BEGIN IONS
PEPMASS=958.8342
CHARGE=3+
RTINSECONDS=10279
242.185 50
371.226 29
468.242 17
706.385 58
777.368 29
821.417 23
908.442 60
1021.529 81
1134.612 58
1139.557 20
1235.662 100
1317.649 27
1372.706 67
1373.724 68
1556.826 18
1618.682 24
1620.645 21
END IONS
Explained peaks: b2 (242.185) | b3 (371.226) | b4-NH3 (468.242) | y6 (706.385) | y7 (821.417) | y8 (908.442) | y9 (1021.529) | y10 (1134.612) | y11 (1235.662) | y12 (1372.706) | y14 (1556.826)
Ranked matches:
#1 LKENIDEVFETAIHTLLSDSLYAPR, 90%
Modified residues: none | Error: -0.1 ppm | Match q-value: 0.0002 | Organism: Saccharomyces cerevisiae | Neutral mass: 2873.481 Da | Order not shown by the fragments: L1-K2, N4-T11, A12-I13, S20-R25

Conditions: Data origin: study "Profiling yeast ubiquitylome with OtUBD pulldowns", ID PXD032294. Sampled organism(s): Saccharomyces cerevisiae. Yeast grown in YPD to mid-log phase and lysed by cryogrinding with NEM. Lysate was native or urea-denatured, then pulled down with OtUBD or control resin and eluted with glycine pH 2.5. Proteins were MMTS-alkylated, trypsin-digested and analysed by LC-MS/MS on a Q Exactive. Sample details: material: whole cell lysate, affinity pulldown eluate; medium: YPD; time: mid-exponential phase. Protein cleavage by trypsin. The instrument in this experiment was Q Exactive.